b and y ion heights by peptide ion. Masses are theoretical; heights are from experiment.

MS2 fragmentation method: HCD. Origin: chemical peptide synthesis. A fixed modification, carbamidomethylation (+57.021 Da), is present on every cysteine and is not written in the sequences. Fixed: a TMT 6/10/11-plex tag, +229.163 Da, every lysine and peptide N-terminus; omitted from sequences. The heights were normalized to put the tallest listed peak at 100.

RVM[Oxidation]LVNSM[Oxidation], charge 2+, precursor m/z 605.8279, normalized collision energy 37
166.05 100 y_1
253.09 82 y_2
367.13 18 y_3
373.23 18 b_4 2+
386.27 25 b_1
422.77 34 b_5 2+
466.20 4 y_4
479.79 47 b_6 2+
523.30 15 b_7 2+
632.38 7 b_3
745.46 13 b_4
844.53 24 b_5
958.57 16 b_6
1045.60 4 b_7

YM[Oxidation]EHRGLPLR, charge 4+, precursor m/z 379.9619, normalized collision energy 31
175.12 46 y_1
193.13 46 y_3 2+
283.51 10 y_7 3+
288.20 48 y_2
321.50 22 b_5 3+
340.50 12 b_6 3+
356.23 17 y_6 2+
378.20 3 b_7 3+
385.26 100 y_3
393.23 53 b_1
403.69 2 b_4 2+
424.76 53 y_7 2+
481.74 5 b_5 2+
489.29 18 y_8 2+
498.34 3 y_4
510.25 13 b_6 2+
540.27 6 b_2
555.36 11 y_5
562.80 2 y_9 2+
566.79 10 b_7 2+
669.31 4 b_3

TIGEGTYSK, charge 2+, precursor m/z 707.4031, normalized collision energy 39
331.22 100 b_1
376.28 40 y_1
444.30 47 b_2
463.31 48 y_2
501.32 24 b_3
626.37 31 y_3
630.37 45 b_4
687.39 18 b_5
727.42 16 y_4
784.44 54 y_5
788.44 26 b_6
913.48 15 y_6
951.50 16 b_7
970.50 66 y_7
1038.53 11 b_8
1083.59 40 y_8

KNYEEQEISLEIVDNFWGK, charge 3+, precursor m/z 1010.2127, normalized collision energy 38
376.28 49 y_1
433.30 42 y_2
497.29 8 b_4 2+
561.81 17 b_5 2+
587.43 5 b_1
619.38 28 y_3
625.84 29 b_6 2+
690.36 100 b_7 2+
746.91 54 b_8 2+
766.44 14 y_4
790.42 48 b_9 2+
846.96 6 b_10 2+
880.49 17 y_5
911.49 40 b_11 2+
968.03 6 b_12 2+
995.51 18 y_6
1094.58 12 y_7
1122.62 9 b_5
1336.71 8 y_9
1379.72 6 b_7